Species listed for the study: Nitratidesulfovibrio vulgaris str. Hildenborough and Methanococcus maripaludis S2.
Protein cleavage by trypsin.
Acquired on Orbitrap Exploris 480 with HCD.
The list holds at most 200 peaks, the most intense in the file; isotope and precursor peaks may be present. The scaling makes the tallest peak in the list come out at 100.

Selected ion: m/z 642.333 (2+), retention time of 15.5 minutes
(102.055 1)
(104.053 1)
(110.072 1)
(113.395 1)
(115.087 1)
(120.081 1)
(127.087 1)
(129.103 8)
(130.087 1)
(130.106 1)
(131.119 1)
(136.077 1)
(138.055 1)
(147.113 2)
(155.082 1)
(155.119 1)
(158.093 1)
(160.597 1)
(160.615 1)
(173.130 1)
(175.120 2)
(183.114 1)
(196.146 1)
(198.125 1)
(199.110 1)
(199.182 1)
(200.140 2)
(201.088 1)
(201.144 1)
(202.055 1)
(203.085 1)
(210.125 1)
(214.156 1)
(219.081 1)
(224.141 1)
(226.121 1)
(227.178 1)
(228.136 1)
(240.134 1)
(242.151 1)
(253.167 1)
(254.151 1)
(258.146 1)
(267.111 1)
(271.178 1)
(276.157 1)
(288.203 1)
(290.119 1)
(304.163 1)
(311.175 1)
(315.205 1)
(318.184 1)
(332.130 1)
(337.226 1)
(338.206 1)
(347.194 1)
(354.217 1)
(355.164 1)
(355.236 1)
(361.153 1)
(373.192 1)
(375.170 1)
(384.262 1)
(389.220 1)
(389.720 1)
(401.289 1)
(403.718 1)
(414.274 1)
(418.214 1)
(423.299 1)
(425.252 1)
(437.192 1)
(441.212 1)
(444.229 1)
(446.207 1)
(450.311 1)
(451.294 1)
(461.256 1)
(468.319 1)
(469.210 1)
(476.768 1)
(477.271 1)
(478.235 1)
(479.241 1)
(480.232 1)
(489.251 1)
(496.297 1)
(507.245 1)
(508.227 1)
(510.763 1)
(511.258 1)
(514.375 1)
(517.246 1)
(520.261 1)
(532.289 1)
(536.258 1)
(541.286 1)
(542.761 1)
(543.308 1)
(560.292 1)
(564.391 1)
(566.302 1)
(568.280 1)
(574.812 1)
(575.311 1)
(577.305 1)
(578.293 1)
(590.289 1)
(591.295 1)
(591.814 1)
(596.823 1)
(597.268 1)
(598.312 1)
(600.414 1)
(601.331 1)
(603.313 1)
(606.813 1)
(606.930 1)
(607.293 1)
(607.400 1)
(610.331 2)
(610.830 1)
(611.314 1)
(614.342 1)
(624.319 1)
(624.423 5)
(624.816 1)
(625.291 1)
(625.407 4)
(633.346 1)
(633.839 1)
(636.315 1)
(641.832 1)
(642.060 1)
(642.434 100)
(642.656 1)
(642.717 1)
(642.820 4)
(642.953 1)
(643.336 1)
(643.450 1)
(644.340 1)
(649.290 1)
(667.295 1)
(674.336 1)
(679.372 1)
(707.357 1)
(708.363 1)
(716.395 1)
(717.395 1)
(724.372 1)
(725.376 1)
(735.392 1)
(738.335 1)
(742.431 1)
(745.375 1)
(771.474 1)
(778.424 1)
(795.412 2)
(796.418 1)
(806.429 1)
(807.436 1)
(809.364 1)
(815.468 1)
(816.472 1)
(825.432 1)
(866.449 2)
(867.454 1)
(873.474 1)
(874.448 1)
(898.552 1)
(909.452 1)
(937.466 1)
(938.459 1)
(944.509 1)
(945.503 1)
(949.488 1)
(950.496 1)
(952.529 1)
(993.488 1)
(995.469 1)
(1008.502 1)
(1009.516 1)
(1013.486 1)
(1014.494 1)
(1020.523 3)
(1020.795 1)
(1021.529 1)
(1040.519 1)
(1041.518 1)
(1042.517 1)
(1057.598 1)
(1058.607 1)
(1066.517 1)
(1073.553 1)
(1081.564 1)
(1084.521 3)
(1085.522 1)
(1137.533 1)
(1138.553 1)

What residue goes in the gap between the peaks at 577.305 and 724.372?
A residue mass of 147.068, that of phenylalanine (F), matches the observed gap of 147.067.

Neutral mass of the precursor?
1282.651 Da, from (m/z − 1.00728) × 2.

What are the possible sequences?
* AKAM(+15.99)AAFVMAEK | almost certain

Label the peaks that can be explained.
y1 (147.113), y2 (276.157), y3 (347.194), y4 (478.235), y5 (577.305), y6 (724.372), y7 (795.412), y8 (866.449), y9 (1013.486), y9^2 (507.245), y10 (1084.521), y10^2 (542.761), y11^2 (606.813), b2 (200.140), b3 (271.178), b4 (418.214), b5 (489.251), b6 (560.292), b7 (707.357), b8 (806.429), b8^2 (403.718), b9 (937.466), b10 (1008.502), y1-18 (129.103), y1-17 (130.087), y2-18 (258.146), y9-64 (949.488), y9-18 (995.469), y10-64 (1020.523), y10-18 (1066.517), y10-64^2 (510.763), y11-64^2 (574.812), b2-17 (183.114), b3-18 (253.167), b3-17 (254.151), b4-64 (354.217), b5-64 (425.252), b8-64 (742.431), b9-64 (873.474), b10-64 (944.509), b11-64 (1073.553), a5 (461.256), precursor-64^2 (610.331), internal AM(+15.99)A (290.119), internal AFV (318.184), internal MAE (332.130), internal AM(+15.99)AA (361.153), internal AAFV (389.220), immonium E (102.055), immonium M (104.053), immonium F (120.081), y1-18 13C (130.106), b2 13C (201.144), y4 13C (479.241), y11-64^2 13C (575.311), precursor-64^2 13C (610.830), b7 13C (708.363), y6 13C (725.376), y7 13C (796.418), b8 13C (807.436), y8 13C (867.454), y9-64 13C (950.496), y9 13C (1014.494), y10-64 13C (1021.529), y10 13C (1085.522)